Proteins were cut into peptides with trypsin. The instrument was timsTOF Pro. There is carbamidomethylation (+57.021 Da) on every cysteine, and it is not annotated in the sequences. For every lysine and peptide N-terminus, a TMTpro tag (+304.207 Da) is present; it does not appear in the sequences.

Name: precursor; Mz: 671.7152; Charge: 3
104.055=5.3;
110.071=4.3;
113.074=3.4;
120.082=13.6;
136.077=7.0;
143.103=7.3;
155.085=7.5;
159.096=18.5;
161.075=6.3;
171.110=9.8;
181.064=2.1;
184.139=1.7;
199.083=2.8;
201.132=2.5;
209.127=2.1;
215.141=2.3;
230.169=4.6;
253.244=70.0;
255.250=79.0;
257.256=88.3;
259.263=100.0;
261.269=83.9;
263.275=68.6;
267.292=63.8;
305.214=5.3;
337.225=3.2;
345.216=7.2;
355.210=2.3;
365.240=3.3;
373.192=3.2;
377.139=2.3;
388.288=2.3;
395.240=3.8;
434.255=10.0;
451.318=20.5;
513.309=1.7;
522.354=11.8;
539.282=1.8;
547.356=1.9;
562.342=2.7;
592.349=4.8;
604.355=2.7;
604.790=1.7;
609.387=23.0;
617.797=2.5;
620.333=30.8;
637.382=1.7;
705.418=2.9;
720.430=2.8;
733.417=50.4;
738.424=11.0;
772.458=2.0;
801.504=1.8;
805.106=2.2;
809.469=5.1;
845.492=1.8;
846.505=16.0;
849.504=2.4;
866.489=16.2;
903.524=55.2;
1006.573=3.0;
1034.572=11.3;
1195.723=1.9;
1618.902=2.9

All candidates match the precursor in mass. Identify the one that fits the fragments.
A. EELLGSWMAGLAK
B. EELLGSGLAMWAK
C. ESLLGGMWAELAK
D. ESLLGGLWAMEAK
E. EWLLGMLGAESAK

The answer is E. Matched fragment ions of the b and y series: 4 for A, 4 for B, 3 for C, 3 for D and 12 for E.

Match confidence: 99%
Peak annotations:
451.32	y1
522.35	y2
609.39	y3
738.42	y4
809.47	y5
866.49	y6
434.26	b1
620.33	b2
733.42	b3
846.51	b4
903.52	b5
1034.57	b6
705.42	a3
1006.57	a6
373.19	internal MLGA
104.06	imm M
305.21	intact tag